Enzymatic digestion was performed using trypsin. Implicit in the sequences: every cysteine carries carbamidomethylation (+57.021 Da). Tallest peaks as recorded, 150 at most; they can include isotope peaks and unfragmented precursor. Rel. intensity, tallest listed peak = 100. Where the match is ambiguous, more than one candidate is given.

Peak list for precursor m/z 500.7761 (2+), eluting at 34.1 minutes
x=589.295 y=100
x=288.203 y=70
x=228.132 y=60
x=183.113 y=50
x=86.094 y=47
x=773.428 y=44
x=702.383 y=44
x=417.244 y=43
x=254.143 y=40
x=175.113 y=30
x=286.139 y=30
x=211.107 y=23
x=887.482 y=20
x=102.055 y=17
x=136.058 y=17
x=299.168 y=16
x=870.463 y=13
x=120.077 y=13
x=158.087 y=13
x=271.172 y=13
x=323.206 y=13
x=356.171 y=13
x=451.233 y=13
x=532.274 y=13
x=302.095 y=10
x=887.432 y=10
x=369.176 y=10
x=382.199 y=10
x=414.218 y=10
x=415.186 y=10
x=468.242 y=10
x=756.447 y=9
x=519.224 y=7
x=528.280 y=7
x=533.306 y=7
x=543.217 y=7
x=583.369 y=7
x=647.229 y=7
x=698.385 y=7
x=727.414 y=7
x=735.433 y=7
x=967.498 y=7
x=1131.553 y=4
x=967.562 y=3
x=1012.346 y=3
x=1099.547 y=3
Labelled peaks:
m/z 86.09: Imm-L/I
m/z 102.06: Imm-E
m/z 158.09: y1-NH3
m/z 175.11: y1
m/z 211.11: b2-NH3
m/z 228.13: b2
m/z 271.17: a3
m/z 286.14: y5-H2O++
m/z 288.20: y2
m/z 299.17: b3
m/z 302.10: internal-GDE
m/z 415.19: internal-LGDE
m/z 417.24: y3
m/z 532.27: y4
m/z 589.30: y5
m/z 702.38: y6
m/z 773.43: y7
m/z 870.46: y8-NH3
m/z 887.48: y8
What it could be:
1. LNALGDELR: 99%
Calculated monoisotopic mass: 999.5349 Da; Share of listed intensity explained: 67%; Backbone bonds with an ion: 8 of 8; Residues whose order the peaks leave open: none